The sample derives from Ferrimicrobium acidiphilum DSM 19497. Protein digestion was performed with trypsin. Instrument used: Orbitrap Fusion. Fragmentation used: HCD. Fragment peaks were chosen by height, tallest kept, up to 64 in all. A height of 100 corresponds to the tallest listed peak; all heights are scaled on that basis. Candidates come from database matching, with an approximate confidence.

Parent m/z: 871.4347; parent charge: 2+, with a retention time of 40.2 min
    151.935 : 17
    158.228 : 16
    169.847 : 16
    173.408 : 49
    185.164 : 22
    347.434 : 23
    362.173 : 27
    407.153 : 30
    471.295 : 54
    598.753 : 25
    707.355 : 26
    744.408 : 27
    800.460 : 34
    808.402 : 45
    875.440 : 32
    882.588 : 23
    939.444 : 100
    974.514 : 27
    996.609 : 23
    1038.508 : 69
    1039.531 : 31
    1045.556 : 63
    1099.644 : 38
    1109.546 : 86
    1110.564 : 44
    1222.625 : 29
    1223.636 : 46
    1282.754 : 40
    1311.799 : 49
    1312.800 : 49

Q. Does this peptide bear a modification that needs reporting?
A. Yep: oxidation on M11.

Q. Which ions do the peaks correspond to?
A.
407.153 b3
707.355 y6
808.402 y7
875.440 y8-CH4SO
939.444 y8
974.514 y9-CH4SO
1038.508 y9
1109.546 y10
1222.625 y11

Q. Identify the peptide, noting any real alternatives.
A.
1. YNELLAVMTGM(ox)TVQR [confident, 99%]

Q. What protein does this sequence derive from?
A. DSBA-like thioredoxin domain protein (FEAC_00730, A0A0D8FY52), residues 59 to 73.